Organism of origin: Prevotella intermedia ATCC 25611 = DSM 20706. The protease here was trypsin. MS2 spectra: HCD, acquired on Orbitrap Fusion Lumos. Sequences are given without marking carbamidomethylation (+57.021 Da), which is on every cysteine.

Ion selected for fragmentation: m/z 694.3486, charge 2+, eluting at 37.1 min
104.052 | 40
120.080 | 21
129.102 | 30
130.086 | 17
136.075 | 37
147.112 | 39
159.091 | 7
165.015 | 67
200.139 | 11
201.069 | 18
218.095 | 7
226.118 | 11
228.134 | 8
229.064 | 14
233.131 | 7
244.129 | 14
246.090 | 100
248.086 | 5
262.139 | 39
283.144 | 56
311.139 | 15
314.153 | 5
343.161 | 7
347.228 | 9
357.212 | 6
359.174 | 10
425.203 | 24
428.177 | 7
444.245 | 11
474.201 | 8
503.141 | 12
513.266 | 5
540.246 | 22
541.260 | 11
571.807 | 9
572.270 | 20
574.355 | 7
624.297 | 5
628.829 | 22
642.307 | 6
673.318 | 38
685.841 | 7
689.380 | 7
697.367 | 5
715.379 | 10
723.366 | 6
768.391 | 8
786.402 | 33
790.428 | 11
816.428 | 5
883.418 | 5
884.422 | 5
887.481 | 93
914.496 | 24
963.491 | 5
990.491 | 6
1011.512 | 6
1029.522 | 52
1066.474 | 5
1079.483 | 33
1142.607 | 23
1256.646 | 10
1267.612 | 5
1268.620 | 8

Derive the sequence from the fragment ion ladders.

Converting the precursor at m/z 694.3486 (2+) to neutral mass gives 1386.683 Da.

Here is the y series, read from the C-terminus and starting from water plus a proton (19.018):
y1 147.112: +128.094 = K
y2 262.139: +115.027 = D
y3 425.203: +163.064 = Y
y4 572.270: +147.067 = F
y5 673.318: +101.048 = T
y6 786.402: +113.084 = L/I
y7 914.496: +128.094 = K
y8 1029.522: +115.026 = D
y9 1142.607: +113.085 = L/I
y10 1256.646: +114.039 = N
Subtracting the last y ion from MH+: 131.04 = M

b-ion ladder, read starting at the N-terminus, from a single proton (1.007):
b2 246.090: +245.083 = maybe M + N; order not shown
b3 359.174: +113.084 = L/I
b4 474.201: +115.027 = D
b6 715.379: +241.178 = maybe K + L/I; order not shown
b7 816.428: +101.049 = T
b8 963.491: +147.063 = F
Mass difference, last b ion to MH+ minus H2O: 406.19 = an unread stretch

The peptide that matches is MNIDKLTFYDK, with a calculated mass of 1386.685 Da. Telling L from I takes more than these masses.

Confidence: 99%
Labelled peaks: b2 (246.09), int FY-CO (283.14), y8 (1029.52), imm. M (104.05), y2 (262.14), y1 (147.11), y5 (673.32), imm. Y (136.08), y6 (786.40), y1-H2O (129.10), y7 (914.50), y3 (425.20), y9 (1142.61), y10(2+) (628.83), imm. F (120.08), y4 (572.27), y1-NH3 (130.09), int FY (311.14), y2-H2O (244.13), b2-NH3 (229.06), int NI-CO (200.14), b6 (715.38), y10 (1256.65), b3 (359.17), y9(2+) (571.81), y6-H2O (768.39), b4 (474.20), int NI (228.13), a2 (218.10), precursor-NH3(2+) (685.84), int NID (343.16), int IDK (357.21), y8-H2O (1011.51), b7 (816.43), b6-H2O (697.37), b8 (963.49)